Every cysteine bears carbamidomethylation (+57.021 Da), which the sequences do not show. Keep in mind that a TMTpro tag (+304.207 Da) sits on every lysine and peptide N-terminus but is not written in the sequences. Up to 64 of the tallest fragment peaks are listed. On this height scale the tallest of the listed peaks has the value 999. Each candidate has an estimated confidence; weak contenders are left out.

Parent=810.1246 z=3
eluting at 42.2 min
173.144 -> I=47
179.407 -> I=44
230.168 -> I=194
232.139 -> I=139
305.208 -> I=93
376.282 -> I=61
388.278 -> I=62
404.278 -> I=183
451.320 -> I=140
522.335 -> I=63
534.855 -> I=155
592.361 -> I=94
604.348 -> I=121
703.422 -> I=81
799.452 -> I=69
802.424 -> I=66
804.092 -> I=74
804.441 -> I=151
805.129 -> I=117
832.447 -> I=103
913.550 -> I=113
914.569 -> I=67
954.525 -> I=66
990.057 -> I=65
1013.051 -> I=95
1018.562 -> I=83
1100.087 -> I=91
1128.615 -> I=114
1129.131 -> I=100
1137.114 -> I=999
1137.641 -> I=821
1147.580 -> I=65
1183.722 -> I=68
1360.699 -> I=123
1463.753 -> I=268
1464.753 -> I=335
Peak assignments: [(451.32, "y1 +K"), (534.86, "y4²⁺ +NKA"), (1183.72, "y5 +D"), (592.36, "y5²⁺"), (1013.05, "y13²⁺"), (404.28, "b1 +V"), (604.35, "b3 +AE"), (703.42, "b4 +V"), (1360.70, "b10"), (376.28, "a1"), (804.44, "parent-NH3³⁺")]
Putative IDs: {"VAEVEGEQVDNKAK": "high, 90%"}
Calculated monoisotopic mass: 2427.3791 Da | Explained intensity: 23% | Bonds covered: 6 of 13 | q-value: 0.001 | Observed mass: 2427.352 Da | Residues the ladder does not order: A2-E3, E5-V9, N11-A13

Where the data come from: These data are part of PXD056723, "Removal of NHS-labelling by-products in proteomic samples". Organisms in this study: Homo sapiens and Bos taurus. Conditions of this sample: strain: Expi293; material: cell line tryptic peptides; treatment: Tris quench. Digestion protease: trypsin. Acquired on Orbitrap Ascend with HCD.